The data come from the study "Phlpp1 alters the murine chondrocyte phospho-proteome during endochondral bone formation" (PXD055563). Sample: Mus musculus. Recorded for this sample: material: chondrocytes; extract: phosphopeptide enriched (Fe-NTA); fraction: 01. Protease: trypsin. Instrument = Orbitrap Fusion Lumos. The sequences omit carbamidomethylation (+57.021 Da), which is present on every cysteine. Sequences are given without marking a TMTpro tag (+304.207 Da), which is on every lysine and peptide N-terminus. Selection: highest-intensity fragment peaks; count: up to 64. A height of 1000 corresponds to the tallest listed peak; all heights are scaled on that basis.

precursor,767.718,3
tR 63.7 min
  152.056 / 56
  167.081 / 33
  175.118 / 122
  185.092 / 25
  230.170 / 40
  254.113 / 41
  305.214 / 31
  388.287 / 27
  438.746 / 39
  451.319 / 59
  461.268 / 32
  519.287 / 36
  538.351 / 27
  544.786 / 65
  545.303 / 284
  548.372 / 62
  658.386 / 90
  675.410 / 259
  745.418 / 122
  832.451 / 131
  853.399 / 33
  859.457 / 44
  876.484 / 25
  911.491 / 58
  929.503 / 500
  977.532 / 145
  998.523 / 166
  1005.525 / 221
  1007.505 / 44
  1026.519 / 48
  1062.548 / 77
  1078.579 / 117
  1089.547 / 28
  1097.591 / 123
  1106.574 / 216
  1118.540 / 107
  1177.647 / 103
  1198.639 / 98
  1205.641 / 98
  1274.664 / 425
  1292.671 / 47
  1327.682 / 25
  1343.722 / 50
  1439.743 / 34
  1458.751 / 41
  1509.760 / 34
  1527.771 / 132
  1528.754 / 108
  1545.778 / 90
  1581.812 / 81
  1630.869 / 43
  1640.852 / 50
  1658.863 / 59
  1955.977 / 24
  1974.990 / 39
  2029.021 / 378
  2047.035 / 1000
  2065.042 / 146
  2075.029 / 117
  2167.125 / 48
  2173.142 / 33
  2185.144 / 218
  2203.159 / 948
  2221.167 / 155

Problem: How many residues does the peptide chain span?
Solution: 18 amino acid residues.

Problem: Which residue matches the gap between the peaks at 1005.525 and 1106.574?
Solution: Measured gap 101.049 versus residue mass 101.048: a match to threonine (T).

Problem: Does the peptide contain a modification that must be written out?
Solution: Yes, report phosphorylation on S9.

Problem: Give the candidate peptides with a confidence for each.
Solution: RVDSNETVS(ph)PSSLPSSVR - 0.99

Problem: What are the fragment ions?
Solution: 167.08 is int(PS-H2O) | 175.12 is y1 | 185.09 is int(PS) | 305.21 is tag ion | 438.75 is b5 2+ | 544.79 is b7-H2O 2+ | 545.30 is y5 | 658.39 is y6 | 675.41 is b3 | 745.42 is y7 | 832.45 is y8 | 859.46 is b5-NH3 | 876.48 is b5 | 911.49 is y9-H2O | 929.50 is y9 | 977.53 is a6 | 998.52 is y10-H3PO4 | 1005.53 is b6 | 1078.58 is a7 | 1089.55 is b7-NH3 | 1097.59 is y11-H3PO4 | 1106.57 is b7 | 1177.65 is a8 | 1198.64 is y12-H3PO4 | 1205.64 is b8 | 1274.66 is b9-H3PO4 | 1327.68 is y13-H3PO4 | 1458.75 is b11-H3PO4 | 1528.75 is y15-H3PO4 | 1545.78 is b12-H3PO4 | 1658.86 is b13-H3PO4